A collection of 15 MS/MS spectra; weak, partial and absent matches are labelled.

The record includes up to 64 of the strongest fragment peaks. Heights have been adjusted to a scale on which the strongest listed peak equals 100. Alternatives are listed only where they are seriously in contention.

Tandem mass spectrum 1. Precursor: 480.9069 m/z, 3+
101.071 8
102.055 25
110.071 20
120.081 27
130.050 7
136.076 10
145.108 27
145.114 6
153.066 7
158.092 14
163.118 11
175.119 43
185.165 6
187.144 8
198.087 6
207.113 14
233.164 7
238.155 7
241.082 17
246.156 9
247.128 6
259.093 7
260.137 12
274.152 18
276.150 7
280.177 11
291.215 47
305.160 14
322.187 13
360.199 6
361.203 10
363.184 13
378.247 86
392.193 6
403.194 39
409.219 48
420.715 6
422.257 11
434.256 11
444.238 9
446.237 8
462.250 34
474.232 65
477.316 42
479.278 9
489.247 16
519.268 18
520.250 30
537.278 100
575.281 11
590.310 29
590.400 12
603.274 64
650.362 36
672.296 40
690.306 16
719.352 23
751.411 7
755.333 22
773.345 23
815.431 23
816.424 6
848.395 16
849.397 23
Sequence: (itraq4)-EEAESTLQSFR
Est. probability: 99%
Theoretical neutral mass: 1439.7014 Da
Error: -1.8 ppm
Protein match: Vimentin (Vim, P20152)
What each peak is: 101.071 -> immonium Q, 102.055 -> immonium E, 120.081 -> immonium F, 145.108 -> cleaved tag, 158.092 -> y1-NH3, 175.119 -> y1, 246.156 -> a1, 260.137 -> y4-H2O^2, 274.152 -> b1, 305.160 -> y2-NH3, 322.187 -> y2, 392.193 -> y3-NH3, 403.194 -> b2, 409.219 -> y3, 446.237 -> a3, 474.232 -> b3, 519.268 -> y4-H2O, 520.250 -> y4-NH3, 537.278 -> y4, 575.281 -> y10-H2O^2, 603.274 -> b4, 650.362 -> y5, 672.296 -> b5-H2O, 690.306 -> b5, 751.411 -> y6, 773.345 -> b6-H2O

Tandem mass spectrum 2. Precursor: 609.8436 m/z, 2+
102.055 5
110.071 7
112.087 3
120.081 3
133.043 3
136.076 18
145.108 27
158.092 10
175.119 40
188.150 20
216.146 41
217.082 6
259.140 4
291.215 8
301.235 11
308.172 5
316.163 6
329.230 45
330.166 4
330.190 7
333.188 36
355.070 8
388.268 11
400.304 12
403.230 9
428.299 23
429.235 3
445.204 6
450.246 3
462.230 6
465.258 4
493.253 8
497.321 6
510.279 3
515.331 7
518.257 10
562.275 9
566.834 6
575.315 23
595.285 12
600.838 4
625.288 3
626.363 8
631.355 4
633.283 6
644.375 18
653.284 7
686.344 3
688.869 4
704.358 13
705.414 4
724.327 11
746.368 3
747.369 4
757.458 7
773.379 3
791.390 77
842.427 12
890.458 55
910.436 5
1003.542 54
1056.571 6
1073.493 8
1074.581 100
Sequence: (itraq4)-ALVSEIEGTR
Est. probability: 99%
Theoretical neutral mass: 1217.6738 Da
Error: -0.9 ppm
Protein match: Coiled-coil domain-containing protein 39 (Ccdc39, Q9D5Y1)
What each peak is: 102.055 -> immonium E, 112.087 -> immonium R-NH3, 145.108 -> cleaved tag, 158.092 -> y1-NH3, 175.119 -> y1, 188.150 -> a1, 216.146 -> b1, 217.082 -> int(SE), 259.140 -> y2-NH3, 301.235 -> a2, 316.163 -> y3-NH3, 329.230 -> b2, 330.166 -> int(SEI), 333.188 -> y3, 400.304 -> a3, 428.299 -> b3, 429.235 -> int(LVSE), 445.204 -> y4-NH3, 462.230 -> y4, 497.321 -> b4-H2O, 515.331 -> b4, 575.315 -> y5, 600.838 -> prec-H2O^2, 626.363 -> b5-H2O, 644.375 -> b5, 686.344 -> y6-H2O, 704.358 -> y6, 757.458 -> b6, 773.379 -> y7-H2O, 791.390 -> y7, 890.458 -> y8, 1003.542 -> y9

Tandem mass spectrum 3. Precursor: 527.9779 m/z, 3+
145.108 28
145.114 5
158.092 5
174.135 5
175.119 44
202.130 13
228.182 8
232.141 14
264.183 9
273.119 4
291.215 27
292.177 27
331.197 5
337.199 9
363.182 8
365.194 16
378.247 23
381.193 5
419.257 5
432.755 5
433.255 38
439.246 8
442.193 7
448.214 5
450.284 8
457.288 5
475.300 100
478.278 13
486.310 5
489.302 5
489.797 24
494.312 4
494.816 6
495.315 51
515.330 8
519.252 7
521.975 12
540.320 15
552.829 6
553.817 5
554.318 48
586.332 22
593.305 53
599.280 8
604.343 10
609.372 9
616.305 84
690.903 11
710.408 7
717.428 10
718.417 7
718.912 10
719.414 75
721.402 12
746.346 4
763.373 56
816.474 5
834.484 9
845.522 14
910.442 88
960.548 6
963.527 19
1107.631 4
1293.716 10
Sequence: (itraq4)-GYLDK(itraq4)LEPSK(itraq4)
Est. probability: 99%
Theoretical neutral mass: 1580.9139 Da
Error: -1.3 ppm
Protein match: ATP synthase F(1) complex subunit alpha, mitochondrial (Atp5f1a, Q03265)
What each peak is: 145.108 -> cleaved tag, 174.135 -> a1, 202.130 -> b1, 291.215 -> y1, 337.199 -> a2, 365.194 -> b2, 378.247 -> y2, 433.255 -> b5^2, 450.284 -> a3, 457.288 -> y3-H2O, 475.300 -> y3, 478.278 -> b3, 486.310 -> y6-H2O^2, 489.797 -> b6^2, 495.315 -> y6^2, 515.330 -> int(K(itraq4)LE), 521.975 -> prec-H2O^3, 552.829 -> y7^2, 554.318 -> b7^2, 586.332 -> y4-H2O, 593.305 -> b4, 604.343 -> y4, 609.372 -> y8^2, 690.903 -> y9^2, 717.428 -> y5, 1107.631 -> b7

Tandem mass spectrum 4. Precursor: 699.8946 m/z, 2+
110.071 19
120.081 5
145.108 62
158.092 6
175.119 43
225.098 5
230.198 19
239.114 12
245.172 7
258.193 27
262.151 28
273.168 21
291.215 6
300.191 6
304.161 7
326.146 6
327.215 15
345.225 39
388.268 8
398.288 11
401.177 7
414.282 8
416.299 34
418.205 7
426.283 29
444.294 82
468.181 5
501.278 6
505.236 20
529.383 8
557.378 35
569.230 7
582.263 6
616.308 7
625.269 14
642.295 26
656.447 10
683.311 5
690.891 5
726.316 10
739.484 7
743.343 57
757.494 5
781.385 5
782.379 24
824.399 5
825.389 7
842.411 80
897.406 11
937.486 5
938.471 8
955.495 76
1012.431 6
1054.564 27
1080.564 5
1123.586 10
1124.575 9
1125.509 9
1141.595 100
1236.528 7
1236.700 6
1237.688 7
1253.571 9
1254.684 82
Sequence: (itraq4)-LSVIVTHSNER
Est. probability: 99%
Theoretical neutral mass: 1397.7749 Da
Error: -0.2 ppm
Protein match: BAG family molecular chaperone regulator 1 (Bag1, Q60739)
What each peak is: 110.071 -> immonium H, 145.108 -> cleaved tag, 158.092 -> y1-NH3, 175.119 -> y1, 225.098 -> int(HS), 230.198 -> a1, 239.114 -> int(TH), 258.193 -> b1, 300.191 -> int(SVI), 304.161 -> y2, 326.146 -> int(THS), 327.215 -> b2-H2O, 345.225 -> b2, 401.177 -> y3-NH3, 416.299 -> a3, 418.205 -> y3, 426.283 -> b3-H2O, 444.294 -> b3, 468.181 -> int(HSNE), 505.236 -> y4, 529.383 -> a4, 557.378 -> b4, 625.269 -> y5-NH3, 642.295 -> y5, 656.447 -> b5, 690.891 -> prec-H2O^2, 726.316 -> y6-NH3, 739.484 -> b6-H2O, 743.343 -> y6, 757.494 -> b6, 824.399 -> y7-H2O, 825.389 -> y7-NH3, 842.411 -> y7, 937.486 -> y8-H2O, 938.471 -> y8-NH3, 955.495 -> y8, 1054.564 -> y9, 1123.586 -> y10-H2O, 1124.575 -> y10-NH3, 1141.595 -> y10

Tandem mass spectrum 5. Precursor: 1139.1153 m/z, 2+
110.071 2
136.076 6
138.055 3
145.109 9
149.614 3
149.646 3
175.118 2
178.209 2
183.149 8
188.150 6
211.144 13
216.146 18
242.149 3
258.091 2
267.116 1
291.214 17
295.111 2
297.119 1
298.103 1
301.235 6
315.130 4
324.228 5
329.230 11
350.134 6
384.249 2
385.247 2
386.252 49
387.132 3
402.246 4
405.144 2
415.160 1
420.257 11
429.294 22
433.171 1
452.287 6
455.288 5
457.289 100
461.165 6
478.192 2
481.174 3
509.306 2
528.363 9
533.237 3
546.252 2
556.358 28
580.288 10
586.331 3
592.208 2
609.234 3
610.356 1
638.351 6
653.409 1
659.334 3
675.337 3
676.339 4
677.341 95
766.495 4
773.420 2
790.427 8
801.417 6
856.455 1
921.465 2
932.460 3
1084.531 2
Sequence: (itraq4)-AIGAVPLIQGEYMIPC(cam)EK(itraq4)
Est. probability: 99%
Theoretical neutral mass: 2276.2152 Da
Error: +0.4 ppm
What each peak is: 136.076 -> immonium Y, 145.109 -> cleaved tag, 183.149 -> int(PL-CO), 188.150 -> a1, 211.144 -> int(PL), 216.146 -> b1, 242.149 -> int(IQ), 258.091 -> int(PC(cam)), 267.116 -> int(YM-CO), 291.214 -> y1, 295.111 -> int(YM), 297.119 -> int(QGE-H2O), 301.235 -> a2, 315.130 -> int(QGE), 324.228 -> int(PLI), 329.230 -> b2, 350.134 -> int(GEY), 386.252 -> b3, 387.132 -> int(PC(cam)E), 402.246 -> y2-H2O, 420.257 -> y2, 429.294 -> a4, 452.287 -> int(PLIQ), 457.289 -> b4, 478.192 -> int(QGEY), 481.174 -> int(GEYM), 509.306 -> int(PLIQG), 528.363 -> a5, 556.358 -> b5, 580.288 -> y3, 638.351 -> int(PLIQGE), 653.409 -> b6, 659.334 -> y4-H2O, 677.341 -> y4, 766.495 -> b7, 790.427 -> y5, 921.465 -> y6, 1084.531 -> y7

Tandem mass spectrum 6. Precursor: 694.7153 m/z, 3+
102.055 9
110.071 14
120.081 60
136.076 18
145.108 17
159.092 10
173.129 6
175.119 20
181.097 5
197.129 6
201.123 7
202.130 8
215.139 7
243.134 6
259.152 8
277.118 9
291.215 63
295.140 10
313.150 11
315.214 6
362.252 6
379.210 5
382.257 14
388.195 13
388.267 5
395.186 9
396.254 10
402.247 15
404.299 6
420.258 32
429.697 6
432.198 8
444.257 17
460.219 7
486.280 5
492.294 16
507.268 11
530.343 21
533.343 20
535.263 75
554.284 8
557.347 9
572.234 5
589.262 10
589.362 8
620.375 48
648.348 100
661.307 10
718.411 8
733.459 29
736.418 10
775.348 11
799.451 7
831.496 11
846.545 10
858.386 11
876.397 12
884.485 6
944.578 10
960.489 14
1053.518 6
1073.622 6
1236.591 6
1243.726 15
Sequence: (itraq4)-NEFIPTNFEILSLEK(itraq4)
Est. probability: 99%
Theoretical neutral mass: 2081.1288 Da
Error: -2.3 ppm
Protein match: Insulin-degrading enzyme (Ide, Q9JHR7)
What each peak is: 102.055 -> immonium E, 120.081 -> immonium F, 145.108 -> cleaved tag, 173.129 -> int(LS-CO), 201.123 -> int(LS), 215.139 -> int(EI-CO), 243.134 -> int(EI), 259.152 -> b1, 277.118 -> int(EF), 291.215 -> y1, 295.140 -> int(PTN-H2O), 313.150 -> int(PTN), 388.195 -> b2, 402.247 -> y2-H2O, 420.258 -> y2, 460.219 -> int(PTNF), 507.268 -> a3, 533.343 -> y3, 535.263 -> b3, 589.262 -> int(PTNFE), 620.375 -> y4, 648.348 -> b4, 733.459 -> y5, 846.545 -> y6, 960.489 -> b7, 1236.591 -> b9

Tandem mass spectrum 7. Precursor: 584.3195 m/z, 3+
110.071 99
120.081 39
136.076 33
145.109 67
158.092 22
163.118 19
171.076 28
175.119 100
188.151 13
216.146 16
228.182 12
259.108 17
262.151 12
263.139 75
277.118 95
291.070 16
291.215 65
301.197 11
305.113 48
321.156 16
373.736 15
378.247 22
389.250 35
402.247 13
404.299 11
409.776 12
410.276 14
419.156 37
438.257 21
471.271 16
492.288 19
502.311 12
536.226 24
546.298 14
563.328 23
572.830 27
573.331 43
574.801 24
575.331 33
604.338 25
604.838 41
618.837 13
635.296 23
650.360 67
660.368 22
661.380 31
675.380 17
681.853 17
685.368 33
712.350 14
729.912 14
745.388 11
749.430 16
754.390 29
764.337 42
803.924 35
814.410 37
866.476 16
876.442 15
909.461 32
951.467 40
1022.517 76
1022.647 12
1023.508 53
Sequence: (itraq4)-VTK(itraq4)EESEGVDTLR
Est. probability: 99%
Theoretical neutral mass: 1749.9352 Da
Error: +0.8 ppm
Protein match: Dynein axonemal heavy chain 8 (Dnah8, Q91XQ0)
What each peak is: 145.109 -> cleaved tag, 158.092 -> y1-NH3, 175.119 -> y1, 373.736 -> b4^2, 389.250 -> y3, 438.257 -> b5^2, 546.298 -> b7^2, 574.801 -> b8^2, 660.368 -> y6, 681.853 -> b10^2, 745.388 -> y12-H2O^2, 754.390 -> y12^2, 876.442 -> y8

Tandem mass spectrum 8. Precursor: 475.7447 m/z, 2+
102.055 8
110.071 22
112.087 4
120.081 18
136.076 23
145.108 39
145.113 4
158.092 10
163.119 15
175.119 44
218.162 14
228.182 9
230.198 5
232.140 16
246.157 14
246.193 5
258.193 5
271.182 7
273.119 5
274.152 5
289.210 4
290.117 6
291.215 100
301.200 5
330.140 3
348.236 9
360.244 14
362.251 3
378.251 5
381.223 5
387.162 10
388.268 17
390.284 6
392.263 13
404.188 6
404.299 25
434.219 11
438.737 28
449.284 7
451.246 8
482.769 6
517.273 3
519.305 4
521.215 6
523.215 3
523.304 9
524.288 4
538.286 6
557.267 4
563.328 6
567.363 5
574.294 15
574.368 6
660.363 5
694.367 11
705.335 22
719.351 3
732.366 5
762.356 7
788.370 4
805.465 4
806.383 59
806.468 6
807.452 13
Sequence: (itraq4)-SMQLDGR
Est. probability: 60%
What each peak is: 112.087 -> immonium R-NH3, 145.108 -> cleaved tag, 158.092 -> y1-NH3, 175.119 -> y1, 232.140 -> b1, 330.140 -> y3-NH3, 719.351 -> b5

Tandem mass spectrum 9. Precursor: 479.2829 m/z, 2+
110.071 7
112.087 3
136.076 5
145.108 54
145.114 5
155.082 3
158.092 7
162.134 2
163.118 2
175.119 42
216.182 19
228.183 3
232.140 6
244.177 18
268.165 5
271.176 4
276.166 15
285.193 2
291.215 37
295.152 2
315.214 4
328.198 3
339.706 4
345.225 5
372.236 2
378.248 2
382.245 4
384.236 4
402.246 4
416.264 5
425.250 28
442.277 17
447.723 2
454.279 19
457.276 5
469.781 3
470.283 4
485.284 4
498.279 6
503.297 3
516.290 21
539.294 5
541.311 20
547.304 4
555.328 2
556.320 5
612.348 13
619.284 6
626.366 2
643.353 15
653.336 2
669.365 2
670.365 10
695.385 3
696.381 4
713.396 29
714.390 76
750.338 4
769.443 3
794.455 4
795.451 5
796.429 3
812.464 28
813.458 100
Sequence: (itraq4)-VASNPGLR
Est. probability: 99%
Theoretical neutral mass: 956.5525 Da
Error: -1.3 ppm
Protein match: Cyclic GMP-AMP phosphodiesterase SMPDL3A (Smpdl3a, P70158)
What each peak is: 112.087 -> immonium R-NH3, 145.108 -> cleaved tag, 155.082 -> int(PG), 158.092 -> y1-NH3, 175.119 -> y1, 216.182 -> a1, 244.177 -> b1, 268.165 -> int(PGL), 271.176 -> y2-NH3, 315.214 -> b2, 328.198 -> y3-NH3, 345.225 -> y3, 384.236 -> b3-H2O, 402.246 -> b3, 425.250 -> y4-NH3, 442.277 -> y4, 470.283 -> prec-H2O^2, 498.279 -> b4-H2O, 516.290 -> b4, 539.294 -> y5-NH3, 556.320 -> y5, 643.353 -> y6, 653.336 -> b6-NH3, 670.365 -> b6, 696.381 -> y7-H2O, 714.390 -> y7

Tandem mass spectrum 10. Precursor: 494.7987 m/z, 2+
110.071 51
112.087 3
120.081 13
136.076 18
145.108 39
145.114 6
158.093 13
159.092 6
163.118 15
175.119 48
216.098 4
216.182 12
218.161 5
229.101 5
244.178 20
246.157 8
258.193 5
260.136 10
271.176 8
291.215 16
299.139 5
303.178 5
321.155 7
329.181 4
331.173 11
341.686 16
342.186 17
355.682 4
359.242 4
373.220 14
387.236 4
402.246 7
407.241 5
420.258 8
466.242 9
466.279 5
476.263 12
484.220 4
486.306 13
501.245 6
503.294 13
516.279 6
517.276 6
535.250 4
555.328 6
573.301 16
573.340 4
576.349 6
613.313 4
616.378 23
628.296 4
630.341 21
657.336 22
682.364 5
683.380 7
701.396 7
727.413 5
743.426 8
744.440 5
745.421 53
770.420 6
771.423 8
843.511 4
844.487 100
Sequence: (itraq4)-VELSQLR
Est. probability: 99%
Theoretical neutral mass: 987.5835 Da
Error: -0.6 ppm
Protein match: Large ribosomal subunit protein uL29 (Rpl35, Q6ZWV7)
What each peak is: 112.087 -> immonium R-NH3, 145.108 -> cleaved tag, 158.093 -> y1-NH3, 175.119 -> y1, 216.182 -> a1, 244.178 -> b1, 271.176 -> y2-NH3, 329.181 -> int(LSQ), 373.220 -> b2, 486.306 -> b3, 503.294 -> y4, 555.328 -> b4-H2O, 573.340 -> b4, 616.378 -> y5, 683.380 -> b5-H2O, 701.396 -> b5, 727.413 -> y6-H2O, 745.421 -> y6

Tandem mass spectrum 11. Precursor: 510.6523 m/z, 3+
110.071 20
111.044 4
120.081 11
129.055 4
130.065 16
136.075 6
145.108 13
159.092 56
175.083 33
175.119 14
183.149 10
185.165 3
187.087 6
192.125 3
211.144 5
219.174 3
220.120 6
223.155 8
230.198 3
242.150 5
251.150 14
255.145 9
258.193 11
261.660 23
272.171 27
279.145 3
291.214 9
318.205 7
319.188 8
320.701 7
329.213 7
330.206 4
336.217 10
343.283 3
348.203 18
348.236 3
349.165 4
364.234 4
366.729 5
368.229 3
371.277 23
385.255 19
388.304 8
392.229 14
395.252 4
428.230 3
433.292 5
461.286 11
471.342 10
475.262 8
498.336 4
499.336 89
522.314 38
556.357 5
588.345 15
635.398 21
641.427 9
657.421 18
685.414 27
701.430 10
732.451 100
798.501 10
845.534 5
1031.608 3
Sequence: (itraq4)-LIQWLPLHLPR
Est. probability: 99%
Theoretical neutral mass: 1528.9364 Da
Error: -0.9 ppm
Protein match: Acyl-CoA dehydrogenase family member 10 (Acad10, Q8K370)
What each peak is: 110.071 -> immonium H, 145.108 -> cleaved tag, 159.092 -> immonium W, 175.119 -> y1, 183.149 -> int(LP-CO), 211.144 -> int(LP), 223.155 -> int(LH-CO), 230.198 -> a1, 242.150 -> int(IQ), 251.150 -> int(LH), 255.145 -> y2-NH3, 258.193 -> b1, 261.660 -> y4^2, 272.171 -> y2, 318.205 -> y5^2, 343.283 -> a2, 348.203 -> int(PLH), 364.234 -> int(LHL), 366.729 -> y6^2, 368.229 -> y3-NH3, 371.277 -> b2, 385.255 -> y3, 428.230 -> int(IQW), 461.286 -> int(LPLH), 471.342 -> a3, 499.336 -> b3, 522.314 -> y4, 635.398 -> y5, 657.421 -> a4, 685.414 -> b4, 732.451 -> y6, 798.501 -> b5, 845.534 -> y7, 1031.608 -> y8

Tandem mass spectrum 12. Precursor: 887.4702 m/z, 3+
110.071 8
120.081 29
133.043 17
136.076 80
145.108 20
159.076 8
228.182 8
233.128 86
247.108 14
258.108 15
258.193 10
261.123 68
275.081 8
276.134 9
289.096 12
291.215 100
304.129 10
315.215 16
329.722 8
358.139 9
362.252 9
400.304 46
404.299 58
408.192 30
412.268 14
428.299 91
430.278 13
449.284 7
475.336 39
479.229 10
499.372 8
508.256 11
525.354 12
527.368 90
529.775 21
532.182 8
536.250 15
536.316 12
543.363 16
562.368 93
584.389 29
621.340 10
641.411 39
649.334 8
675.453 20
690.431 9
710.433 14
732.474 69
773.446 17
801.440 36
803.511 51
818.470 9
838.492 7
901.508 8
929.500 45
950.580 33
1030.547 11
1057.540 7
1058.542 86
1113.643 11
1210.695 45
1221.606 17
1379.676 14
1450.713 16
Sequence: (itraq4)-IGIVGGC(cam)QEYTGAPYFAGISALK(itraq4)
Est. probability: 99%
Theoretical neutral mass: 2659.3923 Da
Error: -1.3 ppm
Protein match: ATP-dependent (S)-NAD(P)H-hydrate dehydratase (Naxd, Q9CZ42)
What each peak is: 120.081 -> immonium F, 133.043 -> immonium C(cam), 136.076 -> immonium Y, 145.108 -> cleaved tag, 159.076 -> int(TG), 233.128 -> int(PY-CO), 258.108 -> int(QE), 258.193 -> b1, 261.123 -> int(PY), 275.081 -> int(GGC(cam)), 276.134 -> int(FAG), 289.096 -> int(C(cam)Q), 291.215 -> y1, 315.215 -> b2, 400.304 -> a3, 404.299 -> y2, 408.192 -> int(PYF), 428.299 -> b3, 475.336 -> y3, 479.229 -> int(APYF), 499.372 -> a4, 527.368 -> b4, 536.250 -> int(PYFAG), 562.368 -> y4, 584.389 -> b5, 641.411 -> b6, 649.334 -> int(PYFAGI), 675.453 -> y5, 732.474 -> y6, 773.446 -> a7, 801.440 -> b7, 803.511 -> y7, 901.508 -> a8, 929.500 -> b8, 950.580 -> y8, 1030.547 -> a9, 1058.542 -> b9, 1113.643 -> y9, 1210.695 -> y10, 1221.606 -> b10, 1379.676 -> b12, 1450.713 -> b13

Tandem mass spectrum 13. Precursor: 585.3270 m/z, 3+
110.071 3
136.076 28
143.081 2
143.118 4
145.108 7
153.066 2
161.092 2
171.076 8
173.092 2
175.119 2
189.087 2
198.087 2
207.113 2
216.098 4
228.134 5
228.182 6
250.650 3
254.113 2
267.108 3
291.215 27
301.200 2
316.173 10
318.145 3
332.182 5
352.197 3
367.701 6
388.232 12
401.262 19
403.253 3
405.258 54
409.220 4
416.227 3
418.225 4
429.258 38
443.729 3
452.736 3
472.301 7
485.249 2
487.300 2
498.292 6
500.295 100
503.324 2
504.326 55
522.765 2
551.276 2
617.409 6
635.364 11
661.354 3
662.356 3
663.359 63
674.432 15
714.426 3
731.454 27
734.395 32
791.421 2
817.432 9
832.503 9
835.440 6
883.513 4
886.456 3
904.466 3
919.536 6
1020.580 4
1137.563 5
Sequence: (itraq4)-GNLAYATSTGGIVNK(itraq4)
Est. probability: 99%
Theoretical neutral mass: 1752.9614 Da
Error: -1.3 ppm
Protein match: Isoaspartyl peptidase/L-asparaginase (Asrgl1, Q8C0M9)
What each peak is: 136.076 -> immonium Y, 145.108 -> cleaved tag, 161.092 -> int(TS-CO), 171.076 -> int(TS-H2O), 173.092 -> int(AT), 189.087 -> int(TS), 198.087 -> int(TGG-H2O), 216.098 -> int(TGG), 228.134 -> int(NL), 291.215 -> y1, 316.173 -> b2, 388.232 -> y2-NH3, 401.262 -> a3, 405.258 -> y2, 429.258 -> b3, 472.301 -> a4, 487.300 -> y3-NH3, 500.295 -> b4, 504.326 -> y3, 617.409 -> y4, 635.364 -> a5, 663.359 -> b5, 674.432 -> y5, 714.426 -> y6-NH3, 731.454 -> y6, 734.395 -> b6, 817.432 -> b7-H2O, 832.503 -> y7, 835.440 -> b7, 904.466 -> b8-H2O, 919.536 -> y8, 1020.580 -> y9, 1137.563 -> b11

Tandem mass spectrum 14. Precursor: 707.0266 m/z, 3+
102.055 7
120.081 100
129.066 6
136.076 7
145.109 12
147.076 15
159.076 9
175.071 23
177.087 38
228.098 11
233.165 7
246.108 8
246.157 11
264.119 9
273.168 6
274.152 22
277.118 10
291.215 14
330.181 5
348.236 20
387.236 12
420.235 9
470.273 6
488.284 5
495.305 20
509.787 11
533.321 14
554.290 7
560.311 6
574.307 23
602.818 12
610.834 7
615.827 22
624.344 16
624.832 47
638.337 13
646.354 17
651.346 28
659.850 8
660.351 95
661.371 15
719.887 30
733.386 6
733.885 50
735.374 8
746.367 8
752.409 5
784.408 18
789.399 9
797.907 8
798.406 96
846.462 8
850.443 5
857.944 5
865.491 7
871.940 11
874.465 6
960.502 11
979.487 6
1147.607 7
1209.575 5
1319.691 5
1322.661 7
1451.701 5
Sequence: (itraq4)-ELTEEK(itraq4)ETAFEFLSSA
Est. probability: 99%
Theoretical neutral mass: 2118.0612 Da
Error: -1.5 ppm
Protein match: Malate dehydrogenase, cytoplasmic (Mdh1, P14152)
What each peak is: 102.055 -> immonium E, 120.081 -> immonium F, 145.109 -> cleaved tag, 147.076 -> int(SS-CO), 159.076 -> y2-H2O, 175.071 -> int(SS), 177.087 -> y2, 246.108 -> y3-H2O, 246.157 -> a1, 264.119 -> y3, 274.152 -> b1, 277.118 -> int(FE), 387.236 -> b2, 470.273 -> b3-H2O, 488.284 -> b3, 509.787 -> b6^2, 574.307 -> b7^2, 615.827 -> b8-H2O^2, 624.832 -> b8^2, 651.346 -> b9-H2O^2, 660.351 -> b9^2, 733.885 -> b10^2, 746.367 -> b5, 789.399 -> b11-H2O^2, 798.406 -> b11^2, 871.940 -> b12^2, 1147.607 -> b7, 1319.691 -> b9

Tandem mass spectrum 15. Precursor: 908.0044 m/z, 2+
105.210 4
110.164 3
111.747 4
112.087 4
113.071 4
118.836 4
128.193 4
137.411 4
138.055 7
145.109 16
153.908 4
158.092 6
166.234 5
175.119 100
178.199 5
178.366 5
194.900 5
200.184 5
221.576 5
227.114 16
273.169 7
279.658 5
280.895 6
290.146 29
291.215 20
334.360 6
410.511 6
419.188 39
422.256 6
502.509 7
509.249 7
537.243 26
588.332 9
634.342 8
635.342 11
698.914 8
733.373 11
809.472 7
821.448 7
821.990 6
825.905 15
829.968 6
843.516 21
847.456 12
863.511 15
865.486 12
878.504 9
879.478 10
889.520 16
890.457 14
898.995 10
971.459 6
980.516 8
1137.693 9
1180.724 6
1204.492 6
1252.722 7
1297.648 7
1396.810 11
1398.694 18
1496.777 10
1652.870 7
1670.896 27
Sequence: (itraq4)-K(itraq4)TSFGSLK(itraq4)DEDR
Est. probability: 98%
Theoretical neutral mass: 1813.9899 Da
Error: +2.4 ppm
Protein match: NADH dehydrogenase [ubiquinone] flavoprotein 1, mitochondrial (Ndufv1, Q91YT0)
What each peak is: 112.087 -> immonium R-NH3, 145.109 -> cleaved tag, 158.092 -> y1-NH3, 175.119 -> y1, 290.146 -> y2, 419.188 -> y3, 698.914 -> b9^2, 809.472 -> b5, 878.504 -> b6-H2O, 879.478 -> b6-NH3, 898.995 -> prec-H2O^2, 1297.648 -> y10, 1396.810 -> b9, 1398.694 -> y11

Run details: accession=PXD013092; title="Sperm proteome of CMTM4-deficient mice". This one is from Mus musculus. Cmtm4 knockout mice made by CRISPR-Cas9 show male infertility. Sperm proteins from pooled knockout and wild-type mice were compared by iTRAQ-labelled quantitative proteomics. The sample: material: sperm; itraq mix: Cmtm4 knockout and wild type. Proteins were subjected to digestion with trypsin. The experiment used Q Exactive as its mass spectrometer.